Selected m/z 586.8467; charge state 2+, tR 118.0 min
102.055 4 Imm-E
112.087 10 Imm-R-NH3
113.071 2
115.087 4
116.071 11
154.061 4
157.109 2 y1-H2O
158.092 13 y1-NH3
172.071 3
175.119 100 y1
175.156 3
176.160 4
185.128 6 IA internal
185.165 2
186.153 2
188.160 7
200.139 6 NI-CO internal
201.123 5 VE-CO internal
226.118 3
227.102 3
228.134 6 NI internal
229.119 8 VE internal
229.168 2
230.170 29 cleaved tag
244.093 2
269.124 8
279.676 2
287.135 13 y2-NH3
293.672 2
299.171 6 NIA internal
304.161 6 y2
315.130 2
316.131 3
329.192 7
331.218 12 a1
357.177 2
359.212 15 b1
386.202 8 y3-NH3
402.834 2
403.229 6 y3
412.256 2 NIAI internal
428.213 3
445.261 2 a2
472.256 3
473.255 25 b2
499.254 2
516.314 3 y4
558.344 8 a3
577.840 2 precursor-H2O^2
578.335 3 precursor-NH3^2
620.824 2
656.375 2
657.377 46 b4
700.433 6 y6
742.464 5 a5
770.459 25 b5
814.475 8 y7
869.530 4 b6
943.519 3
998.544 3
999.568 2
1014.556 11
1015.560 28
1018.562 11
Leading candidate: (tmt)-ENIAIVER - 99%
Mods: a TMT 6/10/11-plex tag on the N-terminus
Molecular formula: C48[13C]4H90N13[15N]O16
Calculated monoisotopic mass: 1171.6764 Da
Matched intensity: 72%
Cleavages seen: 6 of 7
Protein match: Myosin-7 (MYH7, G1TW48)
Location: 1669-1676

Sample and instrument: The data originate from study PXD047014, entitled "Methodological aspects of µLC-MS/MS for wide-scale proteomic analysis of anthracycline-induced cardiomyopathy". The material is from Oryctolagus cuniculus. The sample: strain: New Zealand White; material: left ventricular myocardium; tmt channels: daunorubicin-treated and saline control, 3 animals each. Protein digestion was performed with trypsin. Measured on Q Exactive (HCD).